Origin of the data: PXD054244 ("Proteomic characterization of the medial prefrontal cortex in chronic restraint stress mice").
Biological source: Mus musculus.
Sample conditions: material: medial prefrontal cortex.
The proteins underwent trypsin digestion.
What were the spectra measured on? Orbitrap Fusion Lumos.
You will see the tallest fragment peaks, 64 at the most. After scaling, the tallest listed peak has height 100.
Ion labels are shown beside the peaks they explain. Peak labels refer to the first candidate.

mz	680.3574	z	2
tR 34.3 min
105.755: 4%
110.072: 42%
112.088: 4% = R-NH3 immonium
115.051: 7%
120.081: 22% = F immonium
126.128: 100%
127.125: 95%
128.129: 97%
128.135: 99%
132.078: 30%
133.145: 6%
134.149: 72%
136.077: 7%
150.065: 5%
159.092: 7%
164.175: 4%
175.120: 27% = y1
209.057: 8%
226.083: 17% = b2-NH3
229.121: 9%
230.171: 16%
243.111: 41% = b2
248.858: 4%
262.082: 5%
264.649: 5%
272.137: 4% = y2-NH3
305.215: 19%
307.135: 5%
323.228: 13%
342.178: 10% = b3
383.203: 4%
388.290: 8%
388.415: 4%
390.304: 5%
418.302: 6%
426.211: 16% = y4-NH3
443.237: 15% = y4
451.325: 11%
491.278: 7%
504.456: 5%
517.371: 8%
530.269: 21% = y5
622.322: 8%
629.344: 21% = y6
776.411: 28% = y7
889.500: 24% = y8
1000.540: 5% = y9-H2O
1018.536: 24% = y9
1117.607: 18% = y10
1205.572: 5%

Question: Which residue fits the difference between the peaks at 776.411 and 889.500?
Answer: The observed gap, 113.089, agrees with the residue mass of leucine or isoleucine (L/I), 113.084.

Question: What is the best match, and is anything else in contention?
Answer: NQVELFVSPGNR (confidence 99%)

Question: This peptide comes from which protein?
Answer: Receptor-type tyrosine-protein phosphatase R (Ptprr, Q62132), residues 160 to 171.